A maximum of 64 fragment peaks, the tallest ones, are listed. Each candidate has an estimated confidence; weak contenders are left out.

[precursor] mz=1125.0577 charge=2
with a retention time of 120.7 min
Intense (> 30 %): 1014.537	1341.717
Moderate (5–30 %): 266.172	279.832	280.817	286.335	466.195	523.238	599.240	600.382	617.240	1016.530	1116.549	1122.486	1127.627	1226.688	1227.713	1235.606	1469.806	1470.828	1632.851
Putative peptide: EGDSLDYKDVIPMADAAGIIR (0.90)
Calculated mass: 2248.1045 Da
Bond coverage: 7 of 20
Protein: Integrin alpha-X (ITGAX, P20702)
Residues: 263-283
Fragment assignments:
600.38 y6
1014.54 y10
1127.63 y11 +I
1226.69 y12 +V
1341.72 y13 +D
1469.81 y14 +K
617.24 b6
1122.49 b10
1116.55 precursor-NH3(2+)

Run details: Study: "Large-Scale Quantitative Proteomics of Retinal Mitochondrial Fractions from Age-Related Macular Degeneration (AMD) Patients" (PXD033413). Origin (species): Homo sapiens. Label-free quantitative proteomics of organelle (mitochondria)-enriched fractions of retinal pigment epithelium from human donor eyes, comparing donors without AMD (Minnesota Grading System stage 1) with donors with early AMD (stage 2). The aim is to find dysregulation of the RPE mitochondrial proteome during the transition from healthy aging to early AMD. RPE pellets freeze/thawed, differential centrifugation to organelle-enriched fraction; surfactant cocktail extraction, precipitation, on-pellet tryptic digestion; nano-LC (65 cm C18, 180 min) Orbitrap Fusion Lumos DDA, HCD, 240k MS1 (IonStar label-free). Experimental condition: material: retinal pigment epithelium, organelle-enriched fraction; clinical group: early AMD (Minnesota Grading System stage 2). Proteolysis: trypsin. Instrument for these spectra: Orbitrap Fusion Lumos.